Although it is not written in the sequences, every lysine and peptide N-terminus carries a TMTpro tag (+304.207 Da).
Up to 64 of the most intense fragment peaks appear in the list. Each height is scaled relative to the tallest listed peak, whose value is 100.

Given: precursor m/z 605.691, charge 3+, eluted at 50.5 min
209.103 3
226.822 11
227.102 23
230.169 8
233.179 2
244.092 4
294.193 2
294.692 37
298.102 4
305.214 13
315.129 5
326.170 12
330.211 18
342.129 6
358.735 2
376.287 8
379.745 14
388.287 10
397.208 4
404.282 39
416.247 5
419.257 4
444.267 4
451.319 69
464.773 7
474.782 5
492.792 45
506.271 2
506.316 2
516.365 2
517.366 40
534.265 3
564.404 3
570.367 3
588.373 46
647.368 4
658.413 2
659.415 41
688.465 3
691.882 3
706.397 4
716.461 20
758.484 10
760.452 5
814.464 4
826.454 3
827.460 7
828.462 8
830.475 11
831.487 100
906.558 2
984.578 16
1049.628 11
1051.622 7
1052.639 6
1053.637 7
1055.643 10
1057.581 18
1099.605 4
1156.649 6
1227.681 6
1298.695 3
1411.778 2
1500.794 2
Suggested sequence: VIAQDPEVAHK (near certain)
Monoisotopic mass: 1814.0547 Da; Cleavages seen: 9 of 10; From protein: histidine kinase (Bd3126, Q6MIM8); Residues: 315-325; Taxon: Bdellovibrio bacteriovorus; Precursor neutral mass: 1814.051 Da; Order not fixed by the main ion series: A3-Q4
Explained peaks:
831.487 → b5
451.319 → y1
588.373 → y2
492.792 → y6++
659.415 → y3
517.366 → b2
404.282 → b1
294.692 → y2++
227.102 → PE internal
716.461 → b4
330.211 → y3++
1057.581 → b7
984.578 → y6
379.745 → y4++
305.214 → intact tag
326.170 → PEV internal
758.484 → y4
376.287 → a1
342.129 → DPE internal
1227.681 → b9
1156.649 → b8
315.129 → AQD internal
814.464 → b5-NH3
397.208 → PEVA internal
244.092 → QD internal
1099.605 → y7
706.397 → y10++
444.267 → y5++
534.265 → PEVAH internal
1298.695 → y9
570.367 → y2-H2O
209.103 → AH internal
688.465 → a4
1411.778 → y10

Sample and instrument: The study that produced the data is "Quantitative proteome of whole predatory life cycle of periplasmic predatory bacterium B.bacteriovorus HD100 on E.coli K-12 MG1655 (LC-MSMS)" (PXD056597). The sample comes from Bdellovibrio bacteriovorus HD100. Digestion enzyme: trypsin. Spectrometer: Orbitrap Fusion Lumos.